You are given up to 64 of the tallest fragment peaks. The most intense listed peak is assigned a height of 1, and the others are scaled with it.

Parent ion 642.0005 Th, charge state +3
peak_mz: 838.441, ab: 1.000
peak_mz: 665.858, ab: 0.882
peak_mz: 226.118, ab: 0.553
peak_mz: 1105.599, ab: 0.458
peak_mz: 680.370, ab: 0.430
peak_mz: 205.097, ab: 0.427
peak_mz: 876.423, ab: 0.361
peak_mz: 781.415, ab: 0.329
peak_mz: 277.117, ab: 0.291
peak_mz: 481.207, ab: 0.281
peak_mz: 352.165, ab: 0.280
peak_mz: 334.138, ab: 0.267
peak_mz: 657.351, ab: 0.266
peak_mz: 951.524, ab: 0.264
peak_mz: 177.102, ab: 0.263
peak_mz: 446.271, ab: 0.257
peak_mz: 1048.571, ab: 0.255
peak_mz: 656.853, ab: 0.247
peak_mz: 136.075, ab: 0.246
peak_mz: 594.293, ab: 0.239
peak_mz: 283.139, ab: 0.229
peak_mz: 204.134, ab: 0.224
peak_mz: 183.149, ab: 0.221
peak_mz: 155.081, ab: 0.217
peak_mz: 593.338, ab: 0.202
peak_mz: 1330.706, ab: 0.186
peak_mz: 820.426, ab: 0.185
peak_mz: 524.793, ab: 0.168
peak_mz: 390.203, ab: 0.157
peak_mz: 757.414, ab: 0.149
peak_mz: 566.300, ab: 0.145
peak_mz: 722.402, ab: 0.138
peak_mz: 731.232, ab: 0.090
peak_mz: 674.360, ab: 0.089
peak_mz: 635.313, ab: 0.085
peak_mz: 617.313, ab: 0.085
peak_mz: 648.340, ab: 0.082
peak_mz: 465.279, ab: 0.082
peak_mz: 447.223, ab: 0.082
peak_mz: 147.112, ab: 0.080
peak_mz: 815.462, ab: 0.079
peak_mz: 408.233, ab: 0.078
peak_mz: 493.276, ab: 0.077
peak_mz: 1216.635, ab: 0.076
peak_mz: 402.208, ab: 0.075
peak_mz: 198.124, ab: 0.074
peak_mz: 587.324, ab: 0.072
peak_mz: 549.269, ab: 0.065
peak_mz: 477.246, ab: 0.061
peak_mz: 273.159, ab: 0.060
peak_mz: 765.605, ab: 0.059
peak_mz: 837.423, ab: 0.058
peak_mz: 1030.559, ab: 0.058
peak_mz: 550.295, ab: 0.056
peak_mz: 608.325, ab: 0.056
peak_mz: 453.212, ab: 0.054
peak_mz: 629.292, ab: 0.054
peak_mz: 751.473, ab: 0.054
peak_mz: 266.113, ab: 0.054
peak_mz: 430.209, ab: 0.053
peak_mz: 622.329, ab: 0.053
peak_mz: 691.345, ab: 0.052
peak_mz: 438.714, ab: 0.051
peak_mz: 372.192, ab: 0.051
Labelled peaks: 838.441 y7 | 665.858 y12++ | 226.118 int PQ | 1105.599 y10 | 680.370 y5 | 205.097 b2 | 876.423 b8 | 781.415 y6 | 277.117 int FE | 481.207 b4 | 352.165 b3 | 334.138 int GFE | 657.351 y12-NH3++ | 951.524 y8 | 177.102 a2 | 446.271 y3 | 1048.571 y9 | 656.853 y12-H2O++ | 594.293 b5 | 283.139 int PQG | 204.134 y2 | 155.081 int GP | 593.338 y4 | 1330.706 y12 | 820.426 y7-H2O | 524.793 y9++ | 390.203 int FEL | 566.300 a5 | 722.402 y13++ | 447.223 int GFEL | 147.112 y1 | 493.276 int PQGPL | 1216.635 y11-NH3 | 198.124 int PQ-CO | 477.246 int SFK(gg) | 1030.559 y9-H2O | 550.295 int PQGPLG | 608.325 y11-H2O++ | 453.212 a4 | 691.345 b6 | 372.192 int FEL-H2O
Candidate peptides:
1. FGFELPQGPLGTSFK(gg)GK - 99%
Error: -4.9 ppm | Bonds covered: 15 of 16 | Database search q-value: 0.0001 | Protein: Thioredoxin-interacting protein (Txnip, Q8BG60) | Residues: 102-118 | Organism: Mus musculus | Measured neutral mass: 1922.980 Da | Order not fixed by the main ion series: F1-G2

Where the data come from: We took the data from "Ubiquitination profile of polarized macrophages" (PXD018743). The sample originates from Mus musculus. Experimental condition: material: macrophages; treatment: vehicle (PBS); extract: K-ε-GG ubiquitin remnant peptide enrichment. Cleavage enzyme: trypsin. Run on Q Exactive, fragmented with HCD.